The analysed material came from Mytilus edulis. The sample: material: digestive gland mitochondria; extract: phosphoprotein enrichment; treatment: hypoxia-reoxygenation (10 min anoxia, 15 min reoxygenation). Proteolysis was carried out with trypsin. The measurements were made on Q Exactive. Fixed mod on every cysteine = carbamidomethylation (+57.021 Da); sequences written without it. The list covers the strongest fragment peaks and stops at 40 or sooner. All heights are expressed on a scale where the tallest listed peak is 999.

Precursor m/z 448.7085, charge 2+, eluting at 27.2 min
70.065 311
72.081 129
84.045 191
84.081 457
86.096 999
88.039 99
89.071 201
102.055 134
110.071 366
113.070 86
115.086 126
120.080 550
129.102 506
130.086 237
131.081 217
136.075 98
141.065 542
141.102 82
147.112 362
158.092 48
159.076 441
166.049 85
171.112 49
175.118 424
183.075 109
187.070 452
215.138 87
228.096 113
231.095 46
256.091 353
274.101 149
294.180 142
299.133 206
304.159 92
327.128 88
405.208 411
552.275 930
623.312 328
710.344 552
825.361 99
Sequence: ADSAFTER (confidence 0.99)
Modifications: none
Chemical formula: C37H57N11O15
Precursor error: -1.2 ppm
Intensity explained: 49%
Bond coverage: 7 of 7
Precursor neutral mass: 895.402 Da
Peaks accounted for: 84.045 -> immonium E-H2O; 88.039 -> immonium D; 102.055 -> immonium E; 120.080 -> immonium F; 158.092 -> y1-NH3; 159.076 -> a2; 175.118 -> y1; 187.070 -> b2; 231.095 -> int. TE; 256.091 -> b3-H2O; 274.101 -> b3; 304.159 -> y2; 327.128 -> b4-H2O; 405.208 -> y3; 552.275 -> y4; 623.312 -> y5; 710.344 -> y6; 825.361 -> y7